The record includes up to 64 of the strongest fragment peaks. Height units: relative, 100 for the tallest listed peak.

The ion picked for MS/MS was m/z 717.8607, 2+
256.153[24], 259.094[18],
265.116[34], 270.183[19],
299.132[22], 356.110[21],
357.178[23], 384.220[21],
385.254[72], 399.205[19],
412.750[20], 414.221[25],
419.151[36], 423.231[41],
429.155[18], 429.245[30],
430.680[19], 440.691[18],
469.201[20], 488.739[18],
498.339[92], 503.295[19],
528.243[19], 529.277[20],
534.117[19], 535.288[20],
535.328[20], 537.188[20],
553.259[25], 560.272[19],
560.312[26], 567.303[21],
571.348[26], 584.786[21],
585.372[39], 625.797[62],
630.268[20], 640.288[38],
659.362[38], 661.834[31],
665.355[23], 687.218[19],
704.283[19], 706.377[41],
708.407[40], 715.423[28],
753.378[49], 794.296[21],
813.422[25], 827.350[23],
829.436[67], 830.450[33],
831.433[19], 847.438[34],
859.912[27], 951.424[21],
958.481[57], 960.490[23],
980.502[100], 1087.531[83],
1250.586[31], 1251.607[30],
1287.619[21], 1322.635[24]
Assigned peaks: 385.254 is y3 +PIR, 498.339 is y4 +L, 585.372 is y5 +S, 829.436 is y7 +DE, 958.481 is y8 +E, 1087.531 is y9 +E, 1250.586 is y10 +Y, 625.797 is y10++
Candidates, best first:
#1 AIYEEDESLPIR	very high
Modified residues: none
Chemical formula: C63H99N15O23
Error: +2.1 ppm
Intensity explained: 25%
From protein: Hydrogenase, Fe-only (Cthe_0342, A3DCA1)

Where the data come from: Material from Acetivibrio thermocellus DSM 2360 was analysed. Sample conditions: strain: DSM 2360; material: secretome; medium: MTC medium with cellobiose. Cleaved with trypsin. Acquisition instrument: timsTOF HT.